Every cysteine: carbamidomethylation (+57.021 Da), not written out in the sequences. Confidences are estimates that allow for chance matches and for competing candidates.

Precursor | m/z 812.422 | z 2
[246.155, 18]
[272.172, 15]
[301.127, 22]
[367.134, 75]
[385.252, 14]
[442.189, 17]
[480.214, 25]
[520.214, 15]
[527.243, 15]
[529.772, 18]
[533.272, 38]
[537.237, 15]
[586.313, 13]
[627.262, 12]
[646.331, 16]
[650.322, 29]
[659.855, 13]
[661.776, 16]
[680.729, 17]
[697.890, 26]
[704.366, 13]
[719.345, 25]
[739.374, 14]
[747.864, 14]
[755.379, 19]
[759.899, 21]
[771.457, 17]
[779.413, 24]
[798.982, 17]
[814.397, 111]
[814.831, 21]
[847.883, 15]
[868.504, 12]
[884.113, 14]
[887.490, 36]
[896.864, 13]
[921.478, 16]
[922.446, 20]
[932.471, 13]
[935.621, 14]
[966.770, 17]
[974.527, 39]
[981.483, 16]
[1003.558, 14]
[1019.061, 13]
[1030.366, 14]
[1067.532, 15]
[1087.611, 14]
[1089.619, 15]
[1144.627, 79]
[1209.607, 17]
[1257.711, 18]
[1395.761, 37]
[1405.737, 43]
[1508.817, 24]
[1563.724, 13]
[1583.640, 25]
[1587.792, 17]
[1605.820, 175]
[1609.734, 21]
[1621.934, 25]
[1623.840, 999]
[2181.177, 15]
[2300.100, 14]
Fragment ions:
m/z 246.155: y2
m/z 533.272: y5
m/z 887.490: y9
m/z 974.527: y10
m/z 1087.611: y11
m/z 1144.627: y12
m/z 1257.711: y13
m/z 697.890: y14^2+
m/z 1508.817: y15
m/z 367.134: b3
m/z 480.214: b4
m/z 537.237: b5
m/z 650.322: b6
m/z 921.478: b9
m/z 520.214: b5-NH3
m/z 719.345: b7-H2O
m/z 1623.840: precursor
Peptide call: DNHIGISIAGLTADAR
Est. probability: 0.99
Modifications: none
Share of listed intensity explained: 58%
Backbone bonds with an ion: 10 of 15
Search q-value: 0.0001
Source protein: Proteasome subunit alpha type-1 (Psma1, Q9R1P4)
Organism: Mus musculus
Cleavage: one end was not made by the enzyme

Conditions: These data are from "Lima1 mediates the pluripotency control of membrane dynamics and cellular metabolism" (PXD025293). The sample was obtained from Mus musculus. The sample was digested using trypsin. Measurements were performed with timsTOF Pro as the instrument. Charge deconvolution was applied to those fragments whose charge was readable.